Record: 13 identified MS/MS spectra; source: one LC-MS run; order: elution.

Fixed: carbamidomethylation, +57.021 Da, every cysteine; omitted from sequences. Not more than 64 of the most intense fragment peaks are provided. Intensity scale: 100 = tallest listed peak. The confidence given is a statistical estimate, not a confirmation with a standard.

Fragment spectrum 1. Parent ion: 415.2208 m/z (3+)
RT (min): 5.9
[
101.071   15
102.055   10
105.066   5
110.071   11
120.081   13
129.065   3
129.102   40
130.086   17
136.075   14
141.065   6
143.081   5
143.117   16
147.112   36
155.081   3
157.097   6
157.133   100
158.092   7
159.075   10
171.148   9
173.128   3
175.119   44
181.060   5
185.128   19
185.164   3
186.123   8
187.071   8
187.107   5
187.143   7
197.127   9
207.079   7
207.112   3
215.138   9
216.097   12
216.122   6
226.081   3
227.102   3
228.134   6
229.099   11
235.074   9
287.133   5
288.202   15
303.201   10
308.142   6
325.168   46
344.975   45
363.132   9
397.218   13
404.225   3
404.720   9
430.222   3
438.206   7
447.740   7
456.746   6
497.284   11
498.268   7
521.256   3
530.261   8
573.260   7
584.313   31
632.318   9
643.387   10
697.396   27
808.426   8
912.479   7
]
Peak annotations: 101.071 Imm-Q, 110.071 Imm-H, 129.102 y1-H2O, 130.086 y1-NH3, 147.112 y1, 157.133 a2, 185.128 b2, 303.201 y3, 363.132 internal-M(ox)SQ, 404.225 y8-H2O²⁺, 404.720 y8-NH3²⁺, 447.740 y9-H2O²⁺, 456.746 y9²⁺, 497.284 y5, 498.268 y10-CH4SO²⁺, 521.256 y10-H2O²⁺, 530.261 y10²⁺, 584.313 y6, 697.396 y7, 808.426 y8-NH3, 912.479 y9
Best match: AIM(ox)SQLSGHGVK (confidence 99%)
Theoretical neutral mass: 1242.6391 Da | Precursor error: +1.2 ppm | Matched intensity: 47% | Cleavages seen: 7 of 11 | Protein match: eIF-2-alpha kinase activator GCN1 (gcn1, Q54WR2)

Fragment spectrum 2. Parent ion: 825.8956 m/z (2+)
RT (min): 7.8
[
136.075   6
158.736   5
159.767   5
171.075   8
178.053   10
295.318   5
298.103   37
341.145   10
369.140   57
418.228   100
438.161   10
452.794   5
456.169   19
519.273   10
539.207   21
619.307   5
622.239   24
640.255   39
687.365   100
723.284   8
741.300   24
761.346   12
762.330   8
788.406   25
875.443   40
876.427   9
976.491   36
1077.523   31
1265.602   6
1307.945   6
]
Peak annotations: 298.103 b3-NH3, 369.140 b4-NH3, 418.228 y4, 456.169 b5-NH3, 519.273 y5, 687.365 y7, 788.406 y8, 875.443 y9, 976.491 y10, 1077.523 y11, 1265.602 y13
Best match: QDAASTTTSTPATPSSK (confidence 99%)
Theoretical neutral mass: 1649.7744 Da | Precursor error: +1.3 ppm | Matched intensity: 68% | Cleavages seen: 8 of 16 | Protein match: Eukaryotic translation initiation factor 4 gamma (eif4g, Q553R3)

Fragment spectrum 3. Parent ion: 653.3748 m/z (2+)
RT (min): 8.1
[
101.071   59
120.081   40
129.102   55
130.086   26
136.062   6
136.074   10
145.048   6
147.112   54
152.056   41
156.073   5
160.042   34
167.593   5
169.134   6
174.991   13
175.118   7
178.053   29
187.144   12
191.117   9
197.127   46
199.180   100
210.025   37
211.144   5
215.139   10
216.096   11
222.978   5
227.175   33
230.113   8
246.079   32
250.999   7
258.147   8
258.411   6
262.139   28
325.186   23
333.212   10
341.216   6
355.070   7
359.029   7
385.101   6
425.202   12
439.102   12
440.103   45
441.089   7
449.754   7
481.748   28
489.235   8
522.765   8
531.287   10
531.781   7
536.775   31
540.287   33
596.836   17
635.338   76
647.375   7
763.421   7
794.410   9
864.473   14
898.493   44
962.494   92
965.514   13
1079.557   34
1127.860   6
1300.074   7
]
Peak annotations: 129.102 y1-H2O, 130.086 y1-NH3, 136.074 Imm-Y, 147.112 y1, 199.180 a2, 227.175 b2, 262.139 y2, 341.216 b3, 425.202 y3, 489.235 internal-PIYD, 531.287 y9-H2O²⁺, 531.781 y9-NH3²⁺, 540.287 y9²⁺, 596.836 y10²⁺, 635.338 y5, 763.421 y6, 864.473 y7, 965.514 y8, 1079.557 y9
Best match: LLNTTKPIYDK (confidence 99%)
Theoretical neutral mass: 1304.7340 Da | Precursor error: +0.8 ppm | Matched intensity: 40% | Cleavages seen: 9 of 10 | Protein match: Multifunctional protein pyr1-3 (pyr1-3, P20054)

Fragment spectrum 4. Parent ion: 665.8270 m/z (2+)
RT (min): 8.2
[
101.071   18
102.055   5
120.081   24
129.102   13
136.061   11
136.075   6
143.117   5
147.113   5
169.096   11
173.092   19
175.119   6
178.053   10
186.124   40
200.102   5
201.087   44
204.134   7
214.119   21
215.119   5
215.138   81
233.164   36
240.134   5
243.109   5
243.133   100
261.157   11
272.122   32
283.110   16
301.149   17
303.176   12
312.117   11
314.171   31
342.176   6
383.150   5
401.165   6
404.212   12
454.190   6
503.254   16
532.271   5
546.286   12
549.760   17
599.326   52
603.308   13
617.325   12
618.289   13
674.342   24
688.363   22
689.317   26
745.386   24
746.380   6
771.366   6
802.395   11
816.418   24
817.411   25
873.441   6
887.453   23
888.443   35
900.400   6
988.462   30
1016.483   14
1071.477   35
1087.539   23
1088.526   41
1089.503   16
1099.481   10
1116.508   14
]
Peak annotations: 101.071 Imm-Q, 102.055 Imm-E, 129.102 y1-H2O, 147.113 y1, 214.119 internal-AAA, 215.138 a2, 243.133 b2, 272.122 internal-AEA, 314.171 b3, 342.176 internal-AAAQ, 401.165 internal-EAEA, 546.286 y5, 617.325 y6, 688.363 y7, 817.411 y8, 888.443 y9, 1088.526 y11
Best match: LEAEAEAAAQAEK (confidence 99%)
Theoretical neutral mass: 1329.6412 Da | Precursor error: -1.3 ppm | Matched intensity: 38% | Cleavages seen: 8 of 12 | Protein match: Uncharacterized abhydrolase domain-containing protein DDB_G0269086 (DDB_G0269086, Q55EQ3)

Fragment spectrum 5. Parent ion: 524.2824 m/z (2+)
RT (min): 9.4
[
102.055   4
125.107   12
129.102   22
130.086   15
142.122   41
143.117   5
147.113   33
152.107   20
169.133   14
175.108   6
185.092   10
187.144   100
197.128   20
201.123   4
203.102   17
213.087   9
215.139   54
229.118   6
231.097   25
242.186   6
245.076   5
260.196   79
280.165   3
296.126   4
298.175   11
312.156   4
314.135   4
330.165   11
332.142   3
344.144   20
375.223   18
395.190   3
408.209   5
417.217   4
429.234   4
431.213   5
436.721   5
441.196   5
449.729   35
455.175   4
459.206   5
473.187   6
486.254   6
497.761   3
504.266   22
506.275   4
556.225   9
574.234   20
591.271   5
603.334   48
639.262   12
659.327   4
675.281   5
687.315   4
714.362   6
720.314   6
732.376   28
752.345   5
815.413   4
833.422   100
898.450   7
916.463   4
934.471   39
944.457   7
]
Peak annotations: 102.055 Imm-E, 129.102 y1-H2O, 130.086 y1-NH3, 147.113 y1, 175.108 internal-TT-CO, 185.092 internal-TT-H2O, 187.144 a2, 197.128 b2-H2O, 201.123 internal-EV-CO, 203.102 internal-TT, 213.087 internal-TE-H2O, 215.139 b2, 229.118 internal-EV, 231.097 internal-TE, 242.186 y2-H2O, 245.076 internal-ED, 260.196 y2, 298.175 b3-H2O, 312.156 internal-TEV-H2O, 314.135 internal-TTE-H2O, 330.165 internal-TEV, 332.142 internal-TTE, 344.144 internal-VED, 375.223 y3, 408.209 y7-H2O²⁺, 417.217 y7²⁺, 431.213 internal-TTEV, 459.206 internal-TEVE, 473.187 internal-EVED, 486.254 y4-H2O, 504.266 y4, 603.334 y5, 714.362 y6-H2O, 732.376 y6, 815.413 y7-H2O, 833.422 y7, 916.463 y8-H2O, 934.471 y8
Best match: LTTEVEDIK (confidence 99%)
Theoretical neutral mass: 1046.5496 Da | Precursor error: +0.7 ppm | Matched intensity: 76% | Cleavages seen: 8 of 8 | Protein match: Myosin-2 heavy chain (mhcA, P08799)

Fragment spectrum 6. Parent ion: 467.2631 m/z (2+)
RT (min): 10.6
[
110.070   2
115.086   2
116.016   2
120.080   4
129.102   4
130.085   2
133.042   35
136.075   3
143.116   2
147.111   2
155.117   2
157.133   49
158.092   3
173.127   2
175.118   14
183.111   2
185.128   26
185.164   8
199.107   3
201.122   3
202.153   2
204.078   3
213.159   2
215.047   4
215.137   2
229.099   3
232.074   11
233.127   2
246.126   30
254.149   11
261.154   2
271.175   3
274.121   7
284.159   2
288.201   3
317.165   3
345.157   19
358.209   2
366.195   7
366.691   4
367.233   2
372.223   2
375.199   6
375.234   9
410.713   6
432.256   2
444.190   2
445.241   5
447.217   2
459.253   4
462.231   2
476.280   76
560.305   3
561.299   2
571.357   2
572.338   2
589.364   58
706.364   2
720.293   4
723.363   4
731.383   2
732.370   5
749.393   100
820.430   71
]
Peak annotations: 133.042 Imm-C(cam), 157.133 a2, 158.092 y1-NH3, 173.127 internal-SL-CO, 175.118 y1, 183.111 internal-SL-H2O, 185.128 b2, 201.122 internal-SL, 204.078 internal-AC-CO, 215.137 internal-IT, 232.074 internal-AC, 246.126 internal-CI-CO, 271.175 y2-NH3, 274.121 internal-CI, 288.201 y2, 317.165 a3, 345.157 b3, 358.209 y3-NH3, 366.195 y6-H2O²⁺, 366.691 y6-NH3²⁺, 375.199 y6²⁺, 375.234 y3, 459.253 y4-NH3, 476.280 y4, 571.357 y5-H2O, 572.338 y5-NH3, 589.364 y5, 731.383 y6-H2O, 732.370 y6-NH3, 749.393 y6, 820.430 y7
Best match: IACITSLR (confidence 99%)
Theoretical neutral mass: 932.5113 Da | Precursor error: +0.3 ppm | Matched intensity: 85% | Cleavages seen: 7 of 7 | Protein match: Talin-A (talA, P0CE95)

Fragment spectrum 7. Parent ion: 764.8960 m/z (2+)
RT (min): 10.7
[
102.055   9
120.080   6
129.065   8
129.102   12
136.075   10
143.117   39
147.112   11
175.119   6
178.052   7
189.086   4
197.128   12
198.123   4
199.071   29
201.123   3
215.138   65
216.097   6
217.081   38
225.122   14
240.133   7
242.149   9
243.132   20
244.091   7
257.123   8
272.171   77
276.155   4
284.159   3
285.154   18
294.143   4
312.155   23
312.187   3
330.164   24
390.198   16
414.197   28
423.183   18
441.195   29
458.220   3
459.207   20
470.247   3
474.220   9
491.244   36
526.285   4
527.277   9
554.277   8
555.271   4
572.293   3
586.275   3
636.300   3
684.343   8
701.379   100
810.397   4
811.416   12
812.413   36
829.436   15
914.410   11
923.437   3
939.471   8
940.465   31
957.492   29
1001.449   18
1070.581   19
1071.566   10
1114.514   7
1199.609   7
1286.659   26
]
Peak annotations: 102.055 a1, 129.102 y1-H2O, 147.112 y1, 189.086 internal-SE-CO, 199.071 internal-SE-H2O, 201.123 internal-IS, 215.138 a2, 216.097 internal-TN, 217.081 internal-SE, 225.122 b2-H2O, 242.149 internal-IQ, 243.132 b2, 244.091 internal-NE, 257.123 internal-QQ, 276.155 y2, 312.155 b3-H2O, 330.164 b3, 390.198 y3, 441.195 b4-H2O, 458.220 internal-SEIQ, 459.207 b4, 470.247 y8-H2O²⁺, 474.220 y4-NH3, 491.244 y4, 527.277 y9-NH3²⁺, 554.277 b5-H2O, 555.271 internal-PITNE, 572.293 b5, 684.343 y6-NH3, 701.379 y6, 810.397 b7-H2O, 811.416 y7-H2O, 812.413 y7-NH3, 829.436 y7, 939.471 y8-H2O, 940.465 y8-NH3, 957.492 y8, 1070.581 y9, 1199.609 y10, 1286.659 y11
Best match: EISEIQQPITNEK (confidence 99%)
Theoretical neutral mass: 1527.7781 Da | Precursor error: -0.4 ppm | Matched intensity: 70% | Cleavages seen: 10 of 12 | Protein match: Rap-GAP domain-containing protein DDB_G0281809 (DDB_G0281809, Q54TK4)

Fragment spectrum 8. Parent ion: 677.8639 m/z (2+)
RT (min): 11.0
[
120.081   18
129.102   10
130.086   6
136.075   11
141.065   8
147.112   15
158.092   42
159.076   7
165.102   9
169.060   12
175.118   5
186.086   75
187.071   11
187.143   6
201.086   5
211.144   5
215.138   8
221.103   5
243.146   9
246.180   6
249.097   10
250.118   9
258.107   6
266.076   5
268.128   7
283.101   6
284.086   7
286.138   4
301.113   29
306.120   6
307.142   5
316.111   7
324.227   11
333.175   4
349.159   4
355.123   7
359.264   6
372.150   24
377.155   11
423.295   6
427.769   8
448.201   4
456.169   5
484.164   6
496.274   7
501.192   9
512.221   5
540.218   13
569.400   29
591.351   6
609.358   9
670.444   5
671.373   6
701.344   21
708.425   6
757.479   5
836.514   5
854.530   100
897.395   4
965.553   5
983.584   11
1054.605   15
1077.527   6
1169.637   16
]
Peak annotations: 129.102 y1-H2O, 130.086 y1-NH3, 147.112 y1, 158.092 a2, 159.076 internal-AD-CO, 169.060 b2-NH3, 186.086 b2, 187.071 internal-AD, 201.086 internal-AE, 211.144 internal-PI, 246.180 y2, 258.107 internal-ADA, 268.128 internal-PST-H2O, 283.101 b3-H2O, 284.086 b3-NH3, 286.138 internal-PST, 301.113 b3, 316.111 internal-DAE, 324.227 internal-PII, 355.123 b4-NH3, 359.264 y3, 372.150 b4, 423.295 internal-PIIV, 427.769 y8²⁺, 484.164 b5-NH3, 496.274 internal-PSTPI, 501.192 b5, 569.400 y5, 609.358 internal-PSTPII, 670.444 y6, 757.479 y7, 836.514 y8-H2O, 854.530 y8, 965.553 y9-H2O, 1054.605 y10, 1169.637 y11
Best match: NADAEPSTPIIVK (confidence 99%)
Theoretical neutral mass: 1353.7140 Da | Precursor error: -0.6 ppm | Matched intensity: 71% | Cleavages seen: 10 of 12 | Protein match: von Willebrand factor A domain-containing protein DDB_G0286969 (DDB_G0286969, C7G046)

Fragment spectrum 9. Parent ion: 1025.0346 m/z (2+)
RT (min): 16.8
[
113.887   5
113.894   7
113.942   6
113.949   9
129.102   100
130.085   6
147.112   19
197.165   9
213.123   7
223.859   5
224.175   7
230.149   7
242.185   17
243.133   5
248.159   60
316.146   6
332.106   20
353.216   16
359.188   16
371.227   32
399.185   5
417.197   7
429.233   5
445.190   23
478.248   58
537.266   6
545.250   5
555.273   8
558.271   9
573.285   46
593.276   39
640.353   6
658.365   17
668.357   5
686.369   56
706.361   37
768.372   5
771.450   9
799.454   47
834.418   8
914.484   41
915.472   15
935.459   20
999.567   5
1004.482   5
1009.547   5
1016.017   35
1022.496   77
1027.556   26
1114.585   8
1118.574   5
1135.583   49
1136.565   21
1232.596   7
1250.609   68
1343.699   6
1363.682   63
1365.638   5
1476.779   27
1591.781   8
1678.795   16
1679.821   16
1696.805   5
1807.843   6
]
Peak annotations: 129.102 y1-H2O, 130.085 y1-NH3, 147.112 y1, 224.175 b2-H2O, 230.149 y2-H2O, 242.185 b2, 243.133 internal-LE, 248.159 y2, 316.146 internal-SDI, 332.106 internal-ESD, 353.216 b3-H2O, 359.188 y3-H2O, 371.227 b3, 417.197 internal-DLST, 429.233 internal-SDII, 445.190 internal-LESD, 478.248 y4, 555.273 b5-H2O, 573.285 b5, 593.276 y5, 668.357 b6-H2O, 686.369 b6, 706.361 y6, 799.454 b7, 834.418 y7, 914.484 b8, 935.459 y8, 999.567 a9, 1004.482 y9-H2O, 1009.547 b9-H2O, 1016.017 prec-H2O²⁺, 1022.496 y9, 1027.556 b9, 1114.585 b10, 1135.583 y10, 1232.596 y11-H2O, 1250.609 y11, 1343.699 b12, 1363.682 y12, 1476.779 y13, 1591.781 y14
Best match: KLESDIIDLSTQLDTETK (confidence 99%)
Theoretical neutral mass: 2048.0525 Da | Precursor error: +1.0 ppm | Matched intensity: 85% | Cleavages seen: 15 of 17 | Protein match: Myosin-2 heavy chain (mhcA, P08799)

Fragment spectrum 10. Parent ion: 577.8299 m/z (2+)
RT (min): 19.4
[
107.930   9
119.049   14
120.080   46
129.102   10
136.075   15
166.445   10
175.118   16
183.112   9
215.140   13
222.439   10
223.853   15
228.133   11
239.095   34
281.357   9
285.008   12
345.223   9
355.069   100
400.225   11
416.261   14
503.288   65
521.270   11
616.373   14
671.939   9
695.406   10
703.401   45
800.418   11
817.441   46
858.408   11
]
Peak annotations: 175.118 y1, 400.225 y7-H2O²⁺, 416.261 y3, 503.288 y4, 521.270 b5-H2O, 616.373 y5, 703.401 y6, 800.418 y7-NH3, 817.441 y7
Best match: (pyro)-QLINSLSQLR (confidence 99%)
Theoretical neutral mass: 1153.6455 Da | Precursor error: -0.2 ppm | Matched intensity: 40% | Cleavages seen: 6 of 9 | Protein match: Ras guanine nucleotide exchange factor glfB (gflB, Q54L90)

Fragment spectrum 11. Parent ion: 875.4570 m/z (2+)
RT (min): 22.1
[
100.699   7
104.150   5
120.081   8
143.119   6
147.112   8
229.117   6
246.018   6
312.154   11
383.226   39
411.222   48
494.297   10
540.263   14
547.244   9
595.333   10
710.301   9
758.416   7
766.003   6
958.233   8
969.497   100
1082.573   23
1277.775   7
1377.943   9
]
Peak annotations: 147.112 y1, 229.117 internal-VE, 312.154 b3, 383.226 a4, 411.222 b4, 494.297 y4, 540.263 b5, 547.244 internal-PNYTA, 595.333 y5, 758.416 y6, 969.497 y8, 1082.573 y9
Best match: (pyro)-QSLVEQLPNYTAYIK (confidence 99%)
Theoretical neutral mass: 1748.8985 Da | Precursor error: +0.5 ppm | Matched intensity: 80% | Cleavages seen: 9 of 14 | Protein match: 1-phosphatidylinositol 4-kinase (DDB_G0277537, Q54ZN9)

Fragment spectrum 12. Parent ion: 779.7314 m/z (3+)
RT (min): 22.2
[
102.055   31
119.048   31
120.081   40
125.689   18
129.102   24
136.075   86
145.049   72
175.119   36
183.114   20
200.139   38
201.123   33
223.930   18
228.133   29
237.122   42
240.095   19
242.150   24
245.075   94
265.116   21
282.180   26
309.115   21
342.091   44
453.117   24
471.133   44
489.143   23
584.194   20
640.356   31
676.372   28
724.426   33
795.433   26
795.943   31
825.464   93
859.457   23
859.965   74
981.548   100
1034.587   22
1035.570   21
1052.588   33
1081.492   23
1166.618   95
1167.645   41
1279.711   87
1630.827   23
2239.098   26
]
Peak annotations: 102.055 a1, 175.119 y1, 200.139 internal-IN-CO, 201.123 internal-SI, 228.133 internal-IN, 245.075 b2, 342.091 b3-H2O, 471.133 b4-H2O, 489.143 b4, 640.356 y11²⁺, 724.426 y5, 795.433 y14-H2O²⁺, 795.943 y14-NH3²⁺, 825.464 y6, 859.457 y15-H2O²⁺, 859.965 y15-NH3²⁺, 981.548 y8, 1034.587 y9-H2O, 1035.570 y9-NH3, 1052.588 y9, 1166.618 y10, 1279.711 y11
Best match: EDDELQQSIINAGVTWHLLR (confidence 90%)
Theoretical neutral mass: 2336.1761 Da | Precursor error: -1.6 ppm | Matched intensity: 62% | Cleavages seen: 9 of 19 | Protein match: J domain-containing protein (dnajc13, Q54LZ3)

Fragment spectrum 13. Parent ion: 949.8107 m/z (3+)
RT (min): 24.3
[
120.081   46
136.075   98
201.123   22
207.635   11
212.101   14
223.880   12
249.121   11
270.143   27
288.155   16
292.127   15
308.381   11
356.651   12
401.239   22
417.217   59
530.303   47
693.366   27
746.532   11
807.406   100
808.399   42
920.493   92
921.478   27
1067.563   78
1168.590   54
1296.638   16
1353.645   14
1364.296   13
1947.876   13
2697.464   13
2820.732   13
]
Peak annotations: 120.081 Imm-F, 136.075 Imm-Y, 201.123 b2, 249.121 internal-TF, 270.143 b3-H2O, 288.155 b3, 292.127 internal-YQ, 401.239 b4, 417.217 y3, 530.303 y4, 693.366 y5, 807.406 y6, 920.493 y7, 1067.563 y8
Best match: ISSLLSNQDSIETYQTFINYLNQR (confidence 90%)
Theoretical neutral mass: 2846.4087 Da | Precursor error: +0.6 ppm | Matched intensity: 70% | Cleavages seen: 9 of 23 | Protein match: Sacsin/Nov domain-containing protein (DDB_G0268848, Q55EK6)

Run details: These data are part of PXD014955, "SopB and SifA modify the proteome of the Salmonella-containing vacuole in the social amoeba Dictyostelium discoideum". Species in the dataset: Dictyostelium discoideum and Salmonella enterica subsp. enterica serovar Typhimurium str. 14028S. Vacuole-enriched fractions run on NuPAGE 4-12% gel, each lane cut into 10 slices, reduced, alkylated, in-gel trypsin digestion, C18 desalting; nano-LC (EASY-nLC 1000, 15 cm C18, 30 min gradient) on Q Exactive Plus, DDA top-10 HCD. The sample: fraction: gel slice 2. Proteolysis: trypsin. These are HCD spectra.